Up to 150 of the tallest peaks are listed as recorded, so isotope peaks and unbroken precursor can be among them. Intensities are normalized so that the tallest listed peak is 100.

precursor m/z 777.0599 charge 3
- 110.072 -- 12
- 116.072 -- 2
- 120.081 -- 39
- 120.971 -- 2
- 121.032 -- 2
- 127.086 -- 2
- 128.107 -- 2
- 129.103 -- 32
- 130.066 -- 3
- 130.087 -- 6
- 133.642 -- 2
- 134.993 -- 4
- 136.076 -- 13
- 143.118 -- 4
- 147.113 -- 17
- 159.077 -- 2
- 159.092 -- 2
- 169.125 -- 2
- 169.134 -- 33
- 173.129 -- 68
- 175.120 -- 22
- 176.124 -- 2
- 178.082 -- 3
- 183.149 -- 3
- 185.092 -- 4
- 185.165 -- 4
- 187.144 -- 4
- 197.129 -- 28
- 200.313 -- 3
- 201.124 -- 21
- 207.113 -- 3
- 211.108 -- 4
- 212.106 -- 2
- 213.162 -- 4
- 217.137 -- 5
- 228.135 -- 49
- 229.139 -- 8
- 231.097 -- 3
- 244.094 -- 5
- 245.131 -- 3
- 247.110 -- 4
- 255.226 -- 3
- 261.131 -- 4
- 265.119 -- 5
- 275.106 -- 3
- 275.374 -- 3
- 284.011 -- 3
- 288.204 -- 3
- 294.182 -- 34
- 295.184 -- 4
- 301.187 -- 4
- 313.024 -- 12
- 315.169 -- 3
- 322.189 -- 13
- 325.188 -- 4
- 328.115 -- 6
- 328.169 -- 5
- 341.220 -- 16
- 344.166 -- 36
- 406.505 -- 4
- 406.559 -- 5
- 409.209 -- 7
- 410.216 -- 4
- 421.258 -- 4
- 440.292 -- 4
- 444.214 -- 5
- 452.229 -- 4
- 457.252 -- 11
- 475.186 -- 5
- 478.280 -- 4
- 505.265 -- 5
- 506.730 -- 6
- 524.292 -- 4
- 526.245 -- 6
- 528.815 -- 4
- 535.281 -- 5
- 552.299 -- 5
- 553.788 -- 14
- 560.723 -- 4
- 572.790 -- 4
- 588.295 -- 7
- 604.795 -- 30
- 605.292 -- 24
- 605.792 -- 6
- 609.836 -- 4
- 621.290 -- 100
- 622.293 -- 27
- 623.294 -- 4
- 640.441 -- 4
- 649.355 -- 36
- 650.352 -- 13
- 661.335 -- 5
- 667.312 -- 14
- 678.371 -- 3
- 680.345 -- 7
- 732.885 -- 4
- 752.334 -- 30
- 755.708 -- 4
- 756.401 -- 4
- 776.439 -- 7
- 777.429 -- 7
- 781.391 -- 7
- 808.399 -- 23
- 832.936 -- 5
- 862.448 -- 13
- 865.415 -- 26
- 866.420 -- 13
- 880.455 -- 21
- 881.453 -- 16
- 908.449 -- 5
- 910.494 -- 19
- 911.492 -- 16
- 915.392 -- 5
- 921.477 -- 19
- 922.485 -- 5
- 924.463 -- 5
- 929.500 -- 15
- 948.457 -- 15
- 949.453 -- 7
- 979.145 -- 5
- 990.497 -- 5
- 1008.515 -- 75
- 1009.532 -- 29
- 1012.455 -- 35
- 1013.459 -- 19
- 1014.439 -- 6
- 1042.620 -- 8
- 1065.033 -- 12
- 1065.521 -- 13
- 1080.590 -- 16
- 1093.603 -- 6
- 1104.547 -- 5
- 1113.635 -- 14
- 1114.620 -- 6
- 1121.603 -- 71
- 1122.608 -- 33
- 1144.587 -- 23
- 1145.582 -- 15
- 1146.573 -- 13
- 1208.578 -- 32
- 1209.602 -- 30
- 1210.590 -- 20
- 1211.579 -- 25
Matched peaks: 621.290 y5 | 1008.515 b9 | 1121.603 b10 | 173.129 a2 | 228.135 int IN | 120.081 imm(F) | 344.166 int PVM[Oxidation] | 1012.455 y8 | 294.182 y2 | 169.134 int PV-CO | 1122.608 b10 M+1 | 1208.578 y10 | 129.103 y1-H2O | 752.334 y6 | 604.795 y10++ | 197.129 int PV | 622.293 y5 M+1 | 865.415 y7 | 605.292 y10++ M+1 | 201.124 b2 | 880.455 b8 | 1013.459 y8 M+1 | 147.113 y1 | 341.220 int VQI | 881.453 b8 M+1 | 948.457 y8-CH4SO | 862.448 b8-H2O | 866.420 y7 M+1 | 1065.033 y18++ | 110.072 imm(H) | 457.252 int IPVM[Oxidation] | 229.139 int IN M+1 | 409.209 y3 | 949.453 y8-CH4SO M+1 | 588.295 int PVM[Oxidation]LM | 781.391 b7 | 328.115 int PDD | 506.730 y8++ | 1093.603 a10 | 130.087 y1-NH3 | 605.792 y10++ M+2 | 990.497 b9-H2O | 244.094 int NE | 475.186 int PDDF | 661.335 y11++ | 552.299 b10-H2O++ | 444.214 b4 | 261.131 int M[Oxidation]L | 572.790 y10-CH4SO++ | 609.836 b11++ | 732.885 b13++ | 623.294 y5 M+2 | 295.184 y2 M+1 | 452.229 int SHVQ | 478.280 int HVQI | 410.216 y3 M+1 | 315.169 b3
Match: SINELSHVQIPVM[Oxidation]LMPDDFK, confident
Chemical formula: C103H165N25O32S2 | Error: +3.6 ppm | Share of listed intensity explained: 63% | Organism: Homo sapiens | Observed mass: 2328.158 Da | Order not fixed by the main ion series: S1-I2, L5-H7, P16-D17

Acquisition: The sample material stems from Homo sapiens. Fragmentation | HCD.